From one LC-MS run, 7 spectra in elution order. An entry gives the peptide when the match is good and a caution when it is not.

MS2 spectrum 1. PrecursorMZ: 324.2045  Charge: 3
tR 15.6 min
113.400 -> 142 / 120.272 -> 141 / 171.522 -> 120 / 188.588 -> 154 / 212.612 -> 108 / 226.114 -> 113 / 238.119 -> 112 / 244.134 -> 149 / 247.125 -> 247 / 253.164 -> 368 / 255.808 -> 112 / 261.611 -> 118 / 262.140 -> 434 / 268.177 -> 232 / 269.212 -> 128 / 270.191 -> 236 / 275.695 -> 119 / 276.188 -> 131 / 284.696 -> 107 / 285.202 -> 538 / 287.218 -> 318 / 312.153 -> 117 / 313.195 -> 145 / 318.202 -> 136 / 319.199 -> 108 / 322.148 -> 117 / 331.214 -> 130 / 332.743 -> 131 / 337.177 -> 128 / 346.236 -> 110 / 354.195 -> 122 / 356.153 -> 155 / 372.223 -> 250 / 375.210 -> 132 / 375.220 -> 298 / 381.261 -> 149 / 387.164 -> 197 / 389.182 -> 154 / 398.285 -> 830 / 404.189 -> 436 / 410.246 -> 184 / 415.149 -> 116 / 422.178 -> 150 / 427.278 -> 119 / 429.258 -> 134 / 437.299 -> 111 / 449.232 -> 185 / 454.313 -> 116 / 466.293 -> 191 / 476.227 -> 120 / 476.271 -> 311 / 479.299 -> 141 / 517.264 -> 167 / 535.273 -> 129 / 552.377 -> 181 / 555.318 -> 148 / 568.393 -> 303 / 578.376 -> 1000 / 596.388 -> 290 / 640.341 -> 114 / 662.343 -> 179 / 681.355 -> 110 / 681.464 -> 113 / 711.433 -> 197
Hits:
- IRKPTLDK 98%
Mods: none | Precursor mass error: -5.6 ppm | Share of listed intensity explained: 37% | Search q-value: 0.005 | Organism: Homo sapiens | Measured neutral mass: 969.592 Da | Order taken from the database: D7-K8
Peak assignments:
113.400 -> 142 (n/a) / 120.272 -> 141 (n/a) / 171.522 -> 120 (n/a) / 188.588 -> 154 (n/a) / 212.612 -> 108 (n/a) / 226.114 -> 113 (n/a) / 238.119 -> 112 (n/a) / 244.134 -> 149 (n/a) / 247.125 -> 247 (n/a) / 253.164 -> 368 (b2-NH3) / 255.808 -> 112 (n/a) / 261.611 -> 118 (n/a) / 262.140 -> 434 (y2) / 268.177 -> 232 (n/a) / 269.212 -> 128 (n/a) / 270.191 -> 236 (b2) / 275.695 -> 119 (n/a) / 276.188 -> 131 (n/a) / 284.696 -> 107 (n/a) / 285.202 -> 538 (n/a) / 287.218 -> 318 (n/a) / 312.153 -> 117 (n/a) / 313.195 -> 145 (n/a) / 318.202 -> 136 (precursor-H2O³⁺) / 319.199 -> 108 (n/a) / 322.148 -> 117 (n/a) / 331.214 -> 130 (n/a) / 332.743 -> 131 (n/a) / 337.177 -> 128 (n/a) / 346.236 -> 110 (b6-H2O²⁺) / 354.195 -> 122 (n/a) / 356.153 -> 155 (n/a) / 372.223 -> 250 (n/a) / 375.210 -> 132 (n/a) / 375.220 -> 298 (y3) / 381.261 -> 149 (b3-NH3) / 387.164 -> 197 (n/a) / 389.182 -> 154 (n/a) / 398.285 -> 830 (b3) / 404.189 -> 436 (n/a) / 410.246 -> 184 (n/a) / 415.149 -> 116 (n/a) / 422.178 -> 150 (n/a) / 427.278 -> 119 (n/a) / 429.258 -> 134 (y7²⁺) / 437.299 -> 111 (n/a) / 449.232 -> 185 (n/a) / 454.313 -> 116 (n/a) / 466.293 -> 191 (n/a) / 476.227 -> 120 (n/a) / 476.271 -> 311 (y4) / 479.299 -> 141 (n/a) / 517.264 -> 167 (n/a) / 535.273 -> 129 (n/a) / 552.377 -> 181 (n/a) / 555.318 -> 148 (y5-H2O) / 568.393 -> 303 (a5) / 578.376 -> 1000 (b5-H2O) / 596.388 -> 290 (b5) / 640.341 -> 114 (n/a) / 662.343 -> 179 (n/a) / 681.355 -> 110 (n/a) / 681.464 -> 113 (n/a) / 711.433 -> 197 (n/a)

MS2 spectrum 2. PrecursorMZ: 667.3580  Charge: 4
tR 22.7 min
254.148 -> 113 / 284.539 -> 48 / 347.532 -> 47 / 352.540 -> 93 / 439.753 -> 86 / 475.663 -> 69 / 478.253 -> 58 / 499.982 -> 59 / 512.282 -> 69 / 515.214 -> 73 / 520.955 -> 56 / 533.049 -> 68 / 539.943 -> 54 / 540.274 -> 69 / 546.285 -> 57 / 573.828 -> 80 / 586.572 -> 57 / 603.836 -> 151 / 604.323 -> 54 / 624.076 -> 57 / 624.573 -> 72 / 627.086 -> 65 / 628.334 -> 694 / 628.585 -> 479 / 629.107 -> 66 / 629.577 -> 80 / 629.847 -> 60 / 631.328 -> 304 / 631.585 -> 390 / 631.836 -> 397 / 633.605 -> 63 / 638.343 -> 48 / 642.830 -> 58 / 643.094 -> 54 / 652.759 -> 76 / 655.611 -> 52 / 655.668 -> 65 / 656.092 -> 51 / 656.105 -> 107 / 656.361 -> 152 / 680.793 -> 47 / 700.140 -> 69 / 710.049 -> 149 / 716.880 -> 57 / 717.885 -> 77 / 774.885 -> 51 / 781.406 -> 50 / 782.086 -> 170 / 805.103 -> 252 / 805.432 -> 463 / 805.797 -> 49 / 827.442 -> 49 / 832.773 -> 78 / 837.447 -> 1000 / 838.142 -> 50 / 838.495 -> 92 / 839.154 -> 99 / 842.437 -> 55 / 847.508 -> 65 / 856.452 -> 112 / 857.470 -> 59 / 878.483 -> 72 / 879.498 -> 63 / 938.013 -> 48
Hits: not identified
Measured neutral mass: 2665.403 Da

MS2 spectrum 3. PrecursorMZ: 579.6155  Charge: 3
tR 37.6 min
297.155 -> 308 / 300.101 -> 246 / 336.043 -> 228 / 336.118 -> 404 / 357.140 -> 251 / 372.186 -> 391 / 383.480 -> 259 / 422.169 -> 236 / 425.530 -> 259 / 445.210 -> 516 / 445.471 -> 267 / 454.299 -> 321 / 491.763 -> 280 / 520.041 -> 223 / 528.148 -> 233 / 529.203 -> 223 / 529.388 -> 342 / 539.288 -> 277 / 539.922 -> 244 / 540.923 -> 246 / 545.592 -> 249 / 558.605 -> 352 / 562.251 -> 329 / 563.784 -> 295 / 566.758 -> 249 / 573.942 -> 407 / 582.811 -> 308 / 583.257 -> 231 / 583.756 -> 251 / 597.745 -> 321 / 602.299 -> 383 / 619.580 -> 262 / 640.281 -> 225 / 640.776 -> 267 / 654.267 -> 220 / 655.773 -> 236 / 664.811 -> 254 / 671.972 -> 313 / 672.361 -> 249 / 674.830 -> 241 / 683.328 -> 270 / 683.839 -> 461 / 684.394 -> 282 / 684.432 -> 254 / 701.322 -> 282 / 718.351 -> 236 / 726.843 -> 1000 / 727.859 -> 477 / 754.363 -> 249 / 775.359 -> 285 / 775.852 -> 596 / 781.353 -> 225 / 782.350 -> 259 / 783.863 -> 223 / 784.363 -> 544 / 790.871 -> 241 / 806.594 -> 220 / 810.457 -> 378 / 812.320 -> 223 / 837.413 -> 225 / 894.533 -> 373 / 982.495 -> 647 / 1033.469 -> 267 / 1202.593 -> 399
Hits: unknown
Measured neutral mass: 1735.825 Da

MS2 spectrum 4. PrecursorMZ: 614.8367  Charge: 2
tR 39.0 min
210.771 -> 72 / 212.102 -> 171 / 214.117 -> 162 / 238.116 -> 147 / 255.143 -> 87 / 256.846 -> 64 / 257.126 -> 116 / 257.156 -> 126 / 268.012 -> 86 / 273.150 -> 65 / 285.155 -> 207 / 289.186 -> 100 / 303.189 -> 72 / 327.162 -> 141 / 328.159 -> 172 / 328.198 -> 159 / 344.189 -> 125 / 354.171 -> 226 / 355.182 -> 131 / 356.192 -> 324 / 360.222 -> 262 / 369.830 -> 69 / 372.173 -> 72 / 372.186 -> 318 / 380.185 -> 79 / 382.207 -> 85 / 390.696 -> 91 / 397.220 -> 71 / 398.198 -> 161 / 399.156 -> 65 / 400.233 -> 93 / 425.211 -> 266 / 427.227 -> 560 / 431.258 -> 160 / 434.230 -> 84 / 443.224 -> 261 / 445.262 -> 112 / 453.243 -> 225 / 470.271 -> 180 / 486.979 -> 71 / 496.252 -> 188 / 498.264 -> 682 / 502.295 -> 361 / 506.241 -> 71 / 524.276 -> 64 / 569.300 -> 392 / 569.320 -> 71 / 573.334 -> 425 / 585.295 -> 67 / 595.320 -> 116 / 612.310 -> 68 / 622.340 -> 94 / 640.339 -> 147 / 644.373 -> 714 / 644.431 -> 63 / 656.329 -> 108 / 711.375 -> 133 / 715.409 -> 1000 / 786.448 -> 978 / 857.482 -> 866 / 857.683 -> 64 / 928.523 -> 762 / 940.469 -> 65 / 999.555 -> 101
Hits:
- [+57.0215]-VATNAAAQNAIK 25%
- none of these 75%
Measured neutral mass: 1227.659 Da
Peak assignments:
210.771 -> 72 (n/a) / 212.102 -> 171 (n/a) / 214.117 -> 162 (int AAA) / 238.116 -> 147 (n/a) / 255.143 -> 87 (n/a) / 256.846 -> 64 (n/a) / 257.126 -> 116 (int NAA) / 257.156 -> 126 (n/a) / 268.012 -> 86 (n/a) / 273.150 -> 65 (n/a) / 285.155 -> 207 (n/a) / 289.186 -> 100 (n/a) / 303.189 -> 72 (n/a) / 327.162 -> 141 (n/a) / 328.159 -> 172 (int NAAA) / 328.198 -> 159 (n/a) / 344.189 -> 125 (n/a) / 354.171 -> 226 (n/a) / 355.182 -> 131 (n/a) / 356.192 -> 324 (n/a) / 360.222 -> 262 (n/a) / 369.830 -> 69 (n/a) / 372.173 -> 72 (n/a) / 372.186 -> 318 (n/a) / 380.185 -> 79 (n/a) / 382.207 -> 85 (n/a) / 390.696 -> 91 (n/a) / 397.220 -> 71 (n/a) / 398.198 -> 161 (n/a) / 399.156 -> 65 (n/a) / 400.233 -> 93 (n/a) / 425.211 -> 266 (b4-H2O) / 427.227 -> 560 (int QNAI) / 431.258 -> 160 (n/a) / 434.230 -> 84 (n/a) / 443.224 -> 261 (b4) / 445.262 -> 112 (n/a) / 453.243 -> 225 (n/a) / 470.271 -> 180 (n/a) / 486.979 -> 71 (n/a) / 496.252 -> 188 (b5-H2O) / 498.264 -> 682 (n/a) / 502.295 -> 361 (n/a) / 506.241 -> 71 (n/a) / 524.276 -> 64 (n/a) / 569.300 -> 392 (n/a) / 569.320 -> 71 (n/a) / 573.334 -> 425 (y5) / 585.295 -> 67 (b6) / 595.320 -> 116 (n/a) / 612.310 -> 68 (n/a) / 622.340 -> 94 (n/a) / 640.339 -> 147 (n/a) / 644.373 -> 714 (y6) / 644.431 -> 63 (n/a) / 656.329 -> 108 (b7) / 711.375 -> 133 (n/a) / 715.409 -> 1000 (y7) / 786.448 -> 978 (y8) / 857.482 -> 866 (n/a) / 857.683 -> 64 (n/a) / 928.523 -> 762 (n/a) / 940.469 -> 65 (n/a) / 999.555 -> 101 (n/a)

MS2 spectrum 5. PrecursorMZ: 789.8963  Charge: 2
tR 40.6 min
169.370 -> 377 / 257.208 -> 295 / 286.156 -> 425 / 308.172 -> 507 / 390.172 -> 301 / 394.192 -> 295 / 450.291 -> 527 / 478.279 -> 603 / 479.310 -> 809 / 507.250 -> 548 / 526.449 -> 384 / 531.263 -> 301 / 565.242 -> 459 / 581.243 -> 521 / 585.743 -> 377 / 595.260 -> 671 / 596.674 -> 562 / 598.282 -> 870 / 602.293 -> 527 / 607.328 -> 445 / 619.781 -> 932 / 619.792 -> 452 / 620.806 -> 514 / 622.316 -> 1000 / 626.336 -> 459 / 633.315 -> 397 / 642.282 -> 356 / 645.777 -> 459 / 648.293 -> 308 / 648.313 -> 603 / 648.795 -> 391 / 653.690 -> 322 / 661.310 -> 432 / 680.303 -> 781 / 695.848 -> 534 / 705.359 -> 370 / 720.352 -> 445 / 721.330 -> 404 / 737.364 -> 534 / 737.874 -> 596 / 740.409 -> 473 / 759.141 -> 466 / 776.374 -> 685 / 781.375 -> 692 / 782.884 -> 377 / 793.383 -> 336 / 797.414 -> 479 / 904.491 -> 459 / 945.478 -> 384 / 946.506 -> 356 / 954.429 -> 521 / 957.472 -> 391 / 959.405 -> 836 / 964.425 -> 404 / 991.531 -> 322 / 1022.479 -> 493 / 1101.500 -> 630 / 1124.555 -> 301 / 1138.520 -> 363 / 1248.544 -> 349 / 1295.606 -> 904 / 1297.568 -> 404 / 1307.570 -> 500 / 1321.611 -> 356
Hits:
- [+57.0215]-IIGHFYASQMAQR 35%
- none of these 65%
Measured neutral mass: 1577.778 Da
Peak assignments:
169.370 -> 377 (n/a) / 257.208 -> 295 (n/a) / 286.156 -> 425 (y2-NH3) / 308.172 -> 507 (int IGH) / 390.172 -> 301 (n/a) / 394.192 -> 295 (n/a) / 450.291 -> 527 (n/a) / 478.279 -> 603 (b4) / 479.310 -> 809 (n/a) / 507.250 -> 548 (n/a) / 526.449 -> 384 (n/a) / 531.263 -> 301 (n/a) / 565.242 -> 459 (n/a) / 581.243 -> 521 (n/a) / 585.743 -> 377 (n/a) / 595.260 -> 671 (n/a) / 596.674 -> 562 (n/a) / 598.282 -> 870 (n/a) / 602.293 -> 527 (n/a) / 607.328 -> 445 (b5-H2O) / 619.781 -> 932 (n/a) / 619.792 -> 452 (y10²⁺) / 620.806 -> 514 (n/a) / 622.316 -> 1000 (n/a) / 626.336 -> 459 (n/a) / 633.315 -> 397 (y5) / 642.282 -> 356 (n/a) / 645.777 -> 459 (n/a) / 648.293 -> 308 (y11²⁺) / 648.313 -> 603 (n/a) / 648.795 -> 391 (y11²⁺+i) / 653.690 -> 322 (n/a) / 661.310 -> 432 (n/a) / 680.303 -> 781 (n/a) / 695.848 -> 534 (y12-H2O²⁺) / 705.359 -> 370 (n/a) / 720.352 -> 445 (y6) / 721.330 -> 404 (n/a) / 737.364 -> 534 (n/a) / 737.874 -> 596 (n/a) / 740.409 -> 473 (n/a) / 759.141 -> 466 (n/a) / 776.374 -> 685 (n/a) / 781.375 -> 692 (precursor-NH3²⁺) / 782.884 -> 377 (n/a) / 793.383 -> 336 (n/a) / 797.414 -> 479 (n/a) / 904.491 -> 459 (n/a) / 945.478 -> 384 (n/a) / 946.506 -> 356 (n/a) / 954.429 -> 521 (y8) / 957.472 -> 391 (n/a) / 959.405 -> 836 (n/a) / 964.425 -> 404 (n/a) / 991.531 -> 322 (n/a) / 1022.479 -> 493 (n/a) / 1101.500 -> 630 (y9) / 1124.555 -> 301 (n/a) / 1138.520 -> 363 (n/a) / 1248.544 -> 349 (n/a) / 1295.606 -> 904 (y11) / 1297.568 -> 404 (n/a) / 1307.570 -> 500 (n/a) / 1321.611 -> 356 (n/a)

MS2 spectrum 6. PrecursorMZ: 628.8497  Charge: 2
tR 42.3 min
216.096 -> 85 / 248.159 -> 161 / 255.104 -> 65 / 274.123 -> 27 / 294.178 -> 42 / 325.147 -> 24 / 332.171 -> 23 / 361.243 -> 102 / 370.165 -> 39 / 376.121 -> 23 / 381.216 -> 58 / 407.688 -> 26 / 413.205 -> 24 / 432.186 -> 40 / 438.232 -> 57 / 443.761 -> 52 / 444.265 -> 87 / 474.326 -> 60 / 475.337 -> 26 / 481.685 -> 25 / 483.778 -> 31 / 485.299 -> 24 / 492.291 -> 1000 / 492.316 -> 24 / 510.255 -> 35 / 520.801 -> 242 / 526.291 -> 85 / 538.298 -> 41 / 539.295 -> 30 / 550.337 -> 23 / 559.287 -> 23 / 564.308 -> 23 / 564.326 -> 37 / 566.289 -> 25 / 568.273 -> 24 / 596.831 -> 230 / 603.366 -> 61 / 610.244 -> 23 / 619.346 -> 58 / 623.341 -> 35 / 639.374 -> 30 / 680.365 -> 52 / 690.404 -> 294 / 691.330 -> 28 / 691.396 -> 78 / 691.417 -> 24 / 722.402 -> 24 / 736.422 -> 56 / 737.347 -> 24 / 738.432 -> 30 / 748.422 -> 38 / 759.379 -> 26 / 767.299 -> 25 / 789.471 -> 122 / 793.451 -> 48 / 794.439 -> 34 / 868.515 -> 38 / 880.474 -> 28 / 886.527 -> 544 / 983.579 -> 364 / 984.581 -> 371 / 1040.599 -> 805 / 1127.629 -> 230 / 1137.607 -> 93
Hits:
- EPVSLPGIMRR picked at isotope +2 20%
- KYRVSIESFK 20%
- none of these 60%
More than one sequence is compatible with the scan.
Measured neutral mass: 1255.685 Da (M+2 peak)
Peak assignments for the leading candidate:
216.096 -> 85 (n/a) / 248.159 -> 161 (n/a) / 255.104 -> 65 (n/a) / 274.123 -> 27 (n/a) / 294.178 -> 42 (n/a) / 325.147 -> 24 (n/a) / 332.171 -> 23 (n/a) / 361.243 -> 102 (n/a) / 370.165 -> 39 (n/a) / 376.121 -> 23 (n/a) / 381.216 -> 58 (n/a) / 407.688 -> 26 (n/a) / 413.205 -> 24 (b4) / 432.186 -> 40 (n/a) / 438.232 -> 57 (n/a) / 443.761 -> 52 (n/a) / 444.265 -> 87 (n/a) / 474.326 -> 60 (n/a) / 475.337 -> 26 (n/a) / 481.685 -> 25 (n/a) / 483.778 -> 31 (n/a) / 485.299 -> 24 (n/a) / 492.291 -> 1000 (n/a) / 492.316 -> 24 (n/a) / 510.255 -> 35 (n/a) / 520.801 -> 242 (n/a) / 526.291 -> 85 (b5) / 538.298 -> 41 (n/a) / 539.295 -> 30 (n/a) / 550.337 -> 23 (n/a) / 559.287 -> 23 (n/a) / 564.308 -> 23 (n/a) / 564.326 -> 37 (n/a) / 566.289 -> 25 (n/a) / 568.273 -> 24 (n/a) / 596.831 -> 230 (n/a) / 603.366 -> 61 (n/a) / 610.244 -> 23 (n/a) / 619.346 -> 58 (precursor-NH3²⁺) / 623.341 -> 35 (b6) / 639.374 -> 30 (n/a) / 680.365 -> 52 (b7) / 690.404 -> 294 (n/a) / 691.330 -> 28 (n/a) / 691.396 -> 78 (n/a) / 691.417 -> 24 (n/a) / 722.402 -> 24 (n/a) / 736.422 -> 56 (n/a) / 737.347 -> 24 (n/a) / 738.432 -> 30 (n/a) / 748.422 -> 38 (n/a) / 759.379 -> 26 (n/a) / 767.299 -> 25 (n/a) / 789.471 -> 122 (n/a) / 793.451 -> 48 (b8) / 794.439 -> 34 (n/a) / 868.515 -> 38 (n/a) / 880.474 -> 28 (n/a) / 886.527 -> 544 (n/a) / 983.579 -> 364 (n/a) / 984.581 -> 371 (n/a) / 1040.599 -> 805 (n/a) / 1127.629 -> 230 (n/a) / 1137.607 -> 93 (n/a)

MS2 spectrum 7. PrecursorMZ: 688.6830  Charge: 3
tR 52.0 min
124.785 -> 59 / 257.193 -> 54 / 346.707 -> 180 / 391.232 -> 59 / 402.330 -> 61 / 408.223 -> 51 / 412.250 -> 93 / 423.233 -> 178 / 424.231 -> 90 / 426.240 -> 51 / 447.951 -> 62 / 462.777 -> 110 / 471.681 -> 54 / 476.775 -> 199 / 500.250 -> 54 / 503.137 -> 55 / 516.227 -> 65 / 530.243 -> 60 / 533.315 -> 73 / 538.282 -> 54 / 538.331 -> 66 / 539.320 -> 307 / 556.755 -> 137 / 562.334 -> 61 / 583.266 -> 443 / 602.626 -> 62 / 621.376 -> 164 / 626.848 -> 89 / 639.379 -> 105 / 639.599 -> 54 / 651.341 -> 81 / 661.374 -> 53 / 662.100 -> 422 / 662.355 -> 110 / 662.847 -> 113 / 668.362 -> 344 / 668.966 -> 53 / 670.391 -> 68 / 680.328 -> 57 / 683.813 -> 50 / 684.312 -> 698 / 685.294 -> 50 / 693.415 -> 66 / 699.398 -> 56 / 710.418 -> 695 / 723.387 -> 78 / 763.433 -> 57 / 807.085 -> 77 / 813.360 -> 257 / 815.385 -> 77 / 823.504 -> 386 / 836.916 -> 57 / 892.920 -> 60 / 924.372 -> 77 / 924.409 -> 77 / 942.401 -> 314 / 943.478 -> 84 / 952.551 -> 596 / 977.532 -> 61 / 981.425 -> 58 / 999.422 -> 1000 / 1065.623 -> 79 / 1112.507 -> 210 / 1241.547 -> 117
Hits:
- [+57.0215]-KVPGVTAIELGEETC[+57.0215]TFR 40%
- K[+57.0215]VPGVTAIELGEETC[+57.0215]TFR 5%
- none of these 55%
The peaks do not settle the modification site.
Measured neutral mass: 2063.027 Da
Peak assignments for the leading candidate:
124.785 -> 59 (n/a) / 257.193 -> 54 (a2) / 346.707 -> 180 (b7-H2O²⁺) / 391.232 -> 59 (n/a) / 402.330 -> 61 (n/a) / 408.223 -> 51 (n/a) / 412.250 -> 93 (b8²⁺) / 423.233 -> 178 (y3) / 424.231 -> 90 (n/a) / 426.240 -> 51 (n/a) / 447.951 -> 62 (n/a) / 462.777 -> 110 (n/a) / 471.681 -> 54 (n/a) / 476.775 -> 199 (b9²⁺) / 500.250 -> 54 (n/a) / 503.137 -> 55 (n/a) / 516.227 -> 65 (n/a) / 530.243 -> 60 (n/a) / 533.315 -> 73 (b10²⁺) / 538.282 -> 54 (n/a) / 538.331 -> 66 (b5) / 539.320 -> 307 (int PGVTAI) / 556.755 -> 137 (y9²⁺) / 562.334 -> 61 (n/a) / 583.266 -> 443 (y4) / 602.626 -> 62 (n/a) / 621.376 -> 164 (b6-H2O) / 626.848 -> 89 (n/a) / 639.379 -> 105 (b6) / 639.599 -> 54 (n/a) / 651.341 -> 81 (n/a) / 661.374 -> 53 (n/a) / 662.100 -> 422 (n/a) / 662.355 -> 110 (n/a) / 662.847 -> 113 (n/a) / 668.362 -> 344 (n/a) / 668.966 -> 53 (n/a) / 670.391 -> 68 (n/a) / 680.328 -> 57 (n/a) / 683.813 -> 50 (n/a) / 684.312 -> 698 (y5) / 685.294 -> 50 (n/a) / 693.415 -> 66 (n/a) / 699.398 -> 56 (n/a) / 710.418 -> 695 (b7) / 723.387 -> 78 (n/a) / 763.433 -> 57 (n/a) / 807.085 -> 77 (n/a) / 813.360 -> 257 (y6) / 815.385 -> 77 (n/a) / 823.504 -> 386 (b8) / 836.916 -> 57 (n/a) / 892.920 -> 60 (n/a) / 924.372 -> 77 (y7-H2O) / 924.409 -> 77 (n/a) / 942.401 -> 314 (y7) / 943.478 -> 84 (n/a) / 952.551 -> 596 (b9) / 977.532 -> 61 (n/a) / 981.425 -> 58 (y8-H2O) / 999.422 -> 1000 (y8) / 1065.623 -> 79 (b10) / 1112.507 -> 210 (y9) / 1241.547 -> 117 (y10)

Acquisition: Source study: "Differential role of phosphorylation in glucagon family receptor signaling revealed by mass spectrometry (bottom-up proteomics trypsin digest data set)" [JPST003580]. Taxon: Homo sapiens. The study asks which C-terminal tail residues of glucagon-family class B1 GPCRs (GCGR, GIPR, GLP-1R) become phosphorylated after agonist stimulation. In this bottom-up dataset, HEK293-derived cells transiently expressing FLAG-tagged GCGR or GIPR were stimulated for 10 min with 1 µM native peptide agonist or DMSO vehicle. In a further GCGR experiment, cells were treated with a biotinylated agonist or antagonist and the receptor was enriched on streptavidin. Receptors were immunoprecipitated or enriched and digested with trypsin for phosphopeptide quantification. Sample conditions: strain: FreeStyle 293-F; material: cells; treatment: biotinylated GCGR agonist; dose: 1 µM; time: 10 min. The digesting enzyme was trypsin.